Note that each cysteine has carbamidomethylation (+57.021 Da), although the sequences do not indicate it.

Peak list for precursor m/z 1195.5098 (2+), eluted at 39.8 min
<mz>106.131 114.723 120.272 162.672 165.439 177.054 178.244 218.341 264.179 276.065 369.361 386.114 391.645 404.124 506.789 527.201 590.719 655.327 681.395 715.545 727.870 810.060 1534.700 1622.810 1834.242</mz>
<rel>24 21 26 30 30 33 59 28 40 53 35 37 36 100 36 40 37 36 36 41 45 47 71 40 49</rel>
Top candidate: DCQEDIM[Oxidation]PLAEFFRDM[Oxidation]ANR
P(correct): 60%
Explained peaks: 276.065 = b2+, 386.114 = b3-H2O+, 404.124 = b3+

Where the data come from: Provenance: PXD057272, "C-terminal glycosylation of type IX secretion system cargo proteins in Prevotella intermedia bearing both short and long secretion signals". The sample analysed here came from Prevotella intermedia ATCC 25611 = DSM 20706. Anaerobic culture 24 h; membrane, vesicle and culture fluid fractions; partial TFMS deglycosylation; SDS-PAGE into 12 gel segments, in-gel trypsin digestion; nanoLC-MS/MS on Orbitrap Fusion Lumos with FAIMS (-25/-45 V), HCD and targeted CID. Recorded for this sample: strain: ATCC 25611; medium: brain-heart infusion and tryptic soy broth with hemin, vitamin K and cysteine; time: 24 h growth. Digestion of the proteins employed trypsin. Data acquired on Orbitrap Fusion Lumos.